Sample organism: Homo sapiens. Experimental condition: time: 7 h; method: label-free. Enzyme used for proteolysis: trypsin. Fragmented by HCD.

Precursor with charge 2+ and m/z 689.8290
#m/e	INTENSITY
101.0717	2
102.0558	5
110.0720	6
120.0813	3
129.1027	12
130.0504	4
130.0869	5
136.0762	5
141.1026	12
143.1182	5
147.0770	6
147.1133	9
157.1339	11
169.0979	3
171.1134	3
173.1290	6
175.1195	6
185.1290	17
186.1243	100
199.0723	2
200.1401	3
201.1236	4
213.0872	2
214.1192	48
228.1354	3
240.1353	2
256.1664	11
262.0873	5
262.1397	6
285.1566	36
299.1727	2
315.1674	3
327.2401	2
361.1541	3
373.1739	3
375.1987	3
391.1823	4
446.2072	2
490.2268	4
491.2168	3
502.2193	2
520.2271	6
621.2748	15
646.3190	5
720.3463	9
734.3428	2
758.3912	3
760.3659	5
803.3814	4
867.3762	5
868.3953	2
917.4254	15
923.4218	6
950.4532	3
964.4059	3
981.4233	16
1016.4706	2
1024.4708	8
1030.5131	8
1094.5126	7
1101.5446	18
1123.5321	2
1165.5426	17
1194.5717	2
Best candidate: (+57.02)-GVAINM(+15.99)VTEEDK, 0.70; alternatively something unlisted, 0.30
Neutral mass: 1377.643 Da
Annotation: 147.11 y1, 262.14 y2, 391.18 y3, 520.23 y4, 621.27 y5, 720.35 y6, 867.38 y7, 981.42 y8, 491.22 y8(2+), 1094.51 y9, 1165.54 y10, 214.12 b2, 285.16 b3, 758.39 b7, 129.10 y1-H2O, 130.09 y1-NH3, 373.17 y3-H2O, 502.22 y4-H2O, 803.38 y7-CH4SO, 917.43 y8-CH4SO, 964.41 y8-NH3, 1030.51 y9-CH4SO, 1101.54 y10-CH4SO, 186.12 a2, 143.12 int. VA-CO, 157.13 int. AI-CO, 171.11 int. VA, 173.13 int. VT-CO, 185.13 int. AI, 200.14 int. IN-CO, 201.12 int. VT, 228.14 int. IN, 262.09 int. NM(+15.99), 299.17 int. AIN, 361.15 int. NM(+15.99)V, 446.21 int. AINM(+15.99), 102.06 imm(E)